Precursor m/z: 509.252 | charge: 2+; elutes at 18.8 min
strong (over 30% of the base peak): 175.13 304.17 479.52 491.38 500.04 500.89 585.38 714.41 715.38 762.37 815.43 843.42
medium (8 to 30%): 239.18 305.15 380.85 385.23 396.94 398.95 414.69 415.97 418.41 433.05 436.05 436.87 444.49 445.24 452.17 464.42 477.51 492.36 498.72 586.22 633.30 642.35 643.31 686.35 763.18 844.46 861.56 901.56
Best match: VREAEEER, high
Mods: none; Formula: C40H68N14O17; Monoisotopic mass: 1016.4887 Da; Backbone bonds with an ion: 5 of 7
What each peak is:
m/z 175.13: y1
m/z 304.17: y2
m/z 633.30: y5
m/z 762.37: y6
m/z 385.23: b3
m/z 585.38: b5
m/z 714.41: b6
m/z 843.42: b7
m/z 239.18: b2-NH3
m/z 686.35: a6
m/z 500.04: p-H2O++
m/z 586.22: b5 13C
m/z 715.38: b6 13C
m/z 763.18: y6 13C
m/z 844.46: b7 13C

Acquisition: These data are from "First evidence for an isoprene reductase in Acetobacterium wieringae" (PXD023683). Conditions of this sample: organism: enrichment culture (Acetobacterium wieringae and Comamonas sp.); material: cells; medium: H2/bicarbonate minimal medium; treatment: isoprene; time: 10 days. Proteolytic enzyme: trypsin. Fragmentation: HCD; instrument: Orbitrap Fusion Lumos. Fragment tolerance: 0.5 m/z.